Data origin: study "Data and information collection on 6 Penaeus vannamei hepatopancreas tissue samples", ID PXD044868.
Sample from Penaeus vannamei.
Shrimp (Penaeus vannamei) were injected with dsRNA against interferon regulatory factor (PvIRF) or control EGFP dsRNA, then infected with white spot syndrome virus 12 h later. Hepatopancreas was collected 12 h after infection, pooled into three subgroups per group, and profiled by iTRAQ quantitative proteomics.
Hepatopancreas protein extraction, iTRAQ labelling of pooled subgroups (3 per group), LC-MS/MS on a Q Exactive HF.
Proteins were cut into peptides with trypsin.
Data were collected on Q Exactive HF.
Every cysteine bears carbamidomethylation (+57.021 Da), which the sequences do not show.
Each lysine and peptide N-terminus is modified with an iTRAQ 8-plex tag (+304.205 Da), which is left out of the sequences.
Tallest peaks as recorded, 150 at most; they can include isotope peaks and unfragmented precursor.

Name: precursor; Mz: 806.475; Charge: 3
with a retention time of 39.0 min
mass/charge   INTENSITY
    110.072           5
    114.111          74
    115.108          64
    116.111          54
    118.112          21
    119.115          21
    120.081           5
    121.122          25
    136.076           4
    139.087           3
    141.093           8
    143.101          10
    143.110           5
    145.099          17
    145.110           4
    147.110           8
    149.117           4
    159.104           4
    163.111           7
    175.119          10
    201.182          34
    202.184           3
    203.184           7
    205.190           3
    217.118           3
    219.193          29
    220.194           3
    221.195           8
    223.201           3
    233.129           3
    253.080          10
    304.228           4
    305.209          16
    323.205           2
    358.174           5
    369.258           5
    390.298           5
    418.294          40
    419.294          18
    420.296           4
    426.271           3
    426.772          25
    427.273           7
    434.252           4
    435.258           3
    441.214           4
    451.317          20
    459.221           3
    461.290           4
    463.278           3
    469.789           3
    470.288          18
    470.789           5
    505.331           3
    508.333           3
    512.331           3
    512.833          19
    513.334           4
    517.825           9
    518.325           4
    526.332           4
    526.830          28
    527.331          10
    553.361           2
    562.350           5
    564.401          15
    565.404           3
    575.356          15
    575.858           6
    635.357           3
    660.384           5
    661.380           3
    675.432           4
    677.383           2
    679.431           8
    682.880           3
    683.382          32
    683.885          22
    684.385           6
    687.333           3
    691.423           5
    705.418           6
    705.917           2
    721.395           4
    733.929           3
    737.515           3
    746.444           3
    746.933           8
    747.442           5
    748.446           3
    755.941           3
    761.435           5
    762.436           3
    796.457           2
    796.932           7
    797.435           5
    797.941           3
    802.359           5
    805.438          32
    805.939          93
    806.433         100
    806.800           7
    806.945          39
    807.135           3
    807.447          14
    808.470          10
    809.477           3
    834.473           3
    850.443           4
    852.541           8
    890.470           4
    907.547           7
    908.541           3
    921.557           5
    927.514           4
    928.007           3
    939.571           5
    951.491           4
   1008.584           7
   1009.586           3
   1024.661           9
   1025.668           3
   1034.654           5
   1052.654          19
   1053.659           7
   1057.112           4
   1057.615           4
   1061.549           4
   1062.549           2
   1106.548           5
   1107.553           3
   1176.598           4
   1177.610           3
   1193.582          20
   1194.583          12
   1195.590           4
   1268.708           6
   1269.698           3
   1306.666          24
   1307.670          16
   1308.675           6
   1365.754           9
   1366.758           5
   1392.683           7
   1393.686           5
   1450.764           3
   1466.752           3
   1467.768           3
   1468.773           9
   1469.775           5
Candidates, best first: {"KDSLPPYTVEDLK": "99%"}
Mods: only the fixed ones
Formula: C89[13C]21H181N24[15N]3O32
Backbone bonds with an ion: 11 of 12
Observed mass: 2416.403 Da
Peptide ends: one end was not made by the enzyme
Assignments: 114.111 reporter; 115.108 reporter; 116.111 reporter; 683.382 y9^2; 526.830 b4^2; 426.772 b2^2; 121.122 reporter; 683.885 y9^2 13C; 118.112 reporter; 119.115 reporter; 451.317 y1; 1052.654 b4; 470.288 b3^2; 564.401 y2; 575.356 b5^2; 808.470 y4; 527.331 b4^2 13C; 1024.661 a4; 1365.754 y9; 517.825 b4-H2O^2; 679.431 y3; 852.541 b2; 746.933 b8-H2O^2; 1008.584 y6; 427.273 b2^2 13C; 1053.659 b4 13C; 907.547 y5; 1268.708 y8; 684.385 y9^2 13C2; 575.858 b5^2 13C; 705.418 b7^2; 939.571 b3; 921.557 b3-H2O; 1034.654 b4-H2O; 470.789 b3^2 13C; 1366.758 y9 13C; 369.258 b1^2; 358.174 internal PPY; 927.514 b11^2; 461.290 b3-H2O^2; 518.325 b4-H2O^2 13C; 136.076 immonium Y; 1025.668 a4 13C; 459.221 internal PPYT; 737.515 b1; 809.477 y4 13C; 755.941 b8^2; 1009.586 y6 13C; 565.404 y2 13C; 687.333 internal PPYTVE; 705.917 b7^2 13C; 796.457 b9-H2O^2